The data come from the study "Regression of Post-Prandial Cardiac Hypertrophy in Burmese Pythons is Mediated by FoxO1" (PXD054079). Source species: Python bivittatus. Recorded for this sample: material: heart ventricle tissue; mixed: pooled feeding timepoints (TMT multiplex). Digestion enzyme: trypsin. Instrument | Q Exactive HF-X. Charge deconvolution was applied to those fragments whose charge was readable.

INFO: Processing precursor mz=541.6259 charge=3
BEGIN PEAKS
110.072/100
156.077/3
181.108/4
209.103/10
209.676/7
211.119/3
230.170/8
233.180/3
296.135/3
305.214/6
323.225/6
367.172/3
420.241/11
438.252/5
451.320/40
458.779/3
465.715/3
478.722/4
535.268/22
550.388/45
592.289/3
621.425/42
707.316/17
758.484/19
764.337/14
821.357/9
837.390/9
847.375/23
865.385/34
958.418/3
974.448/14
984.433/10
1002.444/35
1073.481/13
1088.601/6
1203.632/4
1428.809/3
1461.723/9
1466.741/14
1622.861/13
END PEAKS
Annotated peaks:
* 110.072 = Imm-H
* 550.388 = y2
* 621.425 = y3
* 451.320 = y1
* 1002.444 = b7
* 865.385 = b6
* 847.375 = b6-H2O
* 535.268 = b2
* 758.484 = y4
* 707.316 = b4
* 764.337 = b5
* 974.448 = a7
* 1073.481 = b8
* 1622.861 = parent
* 420.241 = b1
* 984.433 = b7-H2O
* 209.103 = int HA
* 837.390 = a6
* 1088.601 = y8
* 305.214 = cleaved tag
* 1203.632 = y9
* 181.108 = int HA-CO
* 296.135 = int GTH
* 592.289 = b3
* 458.779 = y6++
* 367.172 = int GTHA
Putative peptide: [TMTpro]-DN[Deamidated]GDGTHAVK[TMTpro] (99%)
PTMs: a TMTpro tag on the N-terminus, deamidation on N2 and a TMTpro tag on K10 | Calculated mass: 1621.8557 Da | Mass error: +0.1 ppm | Intensity explained: 86% | Bond coverage: 9 of 9 | Protein match: Filamin-C (FLNC, A0A9F5IMK9) | Observed mass: 1621.856 Da